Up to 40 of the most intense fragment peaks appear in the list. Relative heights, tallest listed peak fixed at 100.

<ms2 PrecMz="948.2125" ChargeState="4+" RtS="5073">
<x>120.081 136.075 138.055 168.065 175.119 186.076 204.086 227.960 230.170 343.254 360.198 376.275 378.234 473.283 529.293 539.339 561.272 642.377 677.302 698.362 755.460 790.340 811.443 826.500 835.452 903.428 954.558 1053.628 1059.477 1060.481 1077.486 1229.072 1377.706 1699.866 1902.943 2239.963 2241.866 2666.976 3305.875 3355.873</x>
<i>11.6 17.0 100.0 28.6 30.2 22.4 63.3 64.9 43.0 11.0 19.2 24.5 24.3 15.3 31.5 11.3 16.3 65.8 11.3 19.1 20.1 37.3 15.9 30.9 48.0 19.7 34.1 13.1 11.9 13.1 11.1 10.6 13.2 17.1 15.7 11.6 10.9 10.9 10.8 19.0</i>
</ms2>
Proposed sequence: (+229.16)-ESDDNLSSINSAYTDNSSAVLTANTEQFIIGQR
Match probability: 90%
Competing matches: nothing close
Calculated mass: 3788.8180 Da
Backbone bonds with an ion: 8 of 32
Measured neutral mass: 3788.821 Da
Peak annotations: 230.170 intact tag, 790.340 b5, 175.119 y1, 903.428 b6, 360.198 y3, 136.075 Y immonium, 561.272 b3, 473.283 y4, 1377.706 y12, 1060.481 b8-H2O isotope, 1059.477 b8-H2O, 120.081 F immonium, 1077.486 b8

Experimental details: Organism of origin: Drosophila melanogaster. Conditions of this sample: material: embryos; time: 18-24 h after egg laying; extract: anti-HA immunoprecipitation; mixed conditions: BRWD3-HA IP and Oregon-R control IP, 3 replicates each. Proteolysis was carried out with trypsin. How were the spectra acquired? On Orbitrap Fusion, using HCD.